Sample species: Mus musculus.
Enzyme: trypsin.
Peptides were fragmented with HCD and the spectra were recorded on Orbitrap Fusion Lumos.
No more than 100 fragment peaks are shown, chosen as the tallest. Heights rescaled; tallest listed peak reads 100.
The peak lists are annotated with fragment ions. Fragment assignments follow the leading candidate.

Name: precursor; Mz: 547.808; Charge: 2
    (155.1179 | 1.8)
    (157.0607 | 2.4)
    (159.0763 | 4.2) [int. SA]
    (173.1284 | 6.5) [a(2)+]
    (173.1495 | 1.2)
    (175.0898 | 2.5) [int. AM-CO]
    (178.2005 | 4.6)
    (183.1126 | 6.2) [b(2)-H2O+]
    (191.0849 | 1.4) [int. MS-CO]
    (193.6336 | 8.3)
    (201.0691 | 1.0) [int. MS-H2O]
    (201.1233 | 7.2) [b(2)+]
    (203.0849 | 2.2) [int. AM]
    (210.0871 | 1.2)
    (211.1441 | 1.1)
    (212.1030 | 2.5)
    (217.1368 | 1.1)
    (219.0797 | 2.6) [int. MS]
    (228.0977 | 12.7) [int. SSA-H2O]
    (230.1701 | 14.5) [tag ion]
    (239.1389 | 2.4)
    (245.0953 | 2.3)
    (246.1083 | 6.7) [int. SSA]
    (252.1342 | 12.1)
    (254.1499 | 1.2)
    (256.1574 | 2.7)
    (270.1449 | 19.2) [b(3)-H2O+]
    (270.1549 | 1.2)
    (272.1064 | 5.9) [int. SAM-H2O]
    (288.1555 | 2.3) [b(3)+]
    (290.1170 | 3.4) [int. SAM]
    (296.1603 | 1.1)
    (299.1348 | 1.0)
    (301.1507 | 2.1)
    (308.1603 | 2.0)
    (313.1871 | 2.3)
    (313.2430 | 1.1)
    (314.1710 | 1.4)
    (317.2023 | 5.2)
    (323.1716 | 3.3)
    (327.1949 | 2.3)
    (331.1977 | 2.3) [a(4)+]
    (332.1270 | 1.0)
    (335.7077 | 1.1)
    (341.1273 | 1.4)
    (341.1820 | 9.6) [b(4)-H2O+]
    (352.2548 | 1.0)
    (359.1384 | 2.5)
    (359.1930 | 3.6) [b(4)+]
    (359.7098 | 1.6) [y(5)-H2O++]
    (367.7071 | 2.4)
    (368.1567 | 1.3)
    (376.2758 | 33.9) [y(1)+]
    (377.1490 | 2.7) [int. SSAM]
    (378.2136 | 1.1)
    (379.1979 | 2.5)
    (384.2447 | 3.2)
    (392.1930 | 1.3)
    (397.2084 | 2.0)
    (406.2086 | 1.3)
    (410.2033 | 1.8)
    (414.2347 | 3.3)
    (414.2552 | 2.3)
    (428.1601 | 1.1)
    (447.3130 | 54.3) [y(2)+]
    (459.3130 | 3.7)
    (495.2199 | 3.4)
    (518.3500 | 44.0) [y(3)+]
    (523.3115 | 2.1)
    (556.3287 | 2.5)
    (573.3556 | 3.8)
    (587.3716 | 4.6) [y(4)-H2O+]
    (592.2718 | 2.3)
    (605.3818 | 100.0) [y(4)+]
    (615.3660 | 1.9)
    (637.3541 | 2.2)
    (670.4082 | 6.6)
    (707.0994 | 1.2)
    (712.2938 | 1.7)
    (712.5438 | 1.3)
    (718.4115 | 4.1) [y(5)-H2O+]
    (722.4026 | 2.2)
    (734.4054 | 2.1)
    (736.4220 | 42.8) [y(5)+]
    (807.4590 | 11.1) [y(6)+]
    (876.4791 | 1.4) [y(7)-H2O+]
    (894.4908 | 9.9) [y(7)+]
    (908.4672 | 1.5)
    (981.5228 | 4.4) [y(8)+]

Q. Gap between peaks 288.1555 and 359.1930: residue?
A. The residue matching the gap of 71.0375 is alanine (A), residue mass 71.0371.

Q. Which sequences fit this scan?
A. LSSAMSAAK(+229.16)
Estimated probability: 99%
Runners-up: n/a

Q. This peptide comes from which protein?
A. Malate dehydrogenase, cytoplasmic (Mdh1, P14152), residues 240 to 248.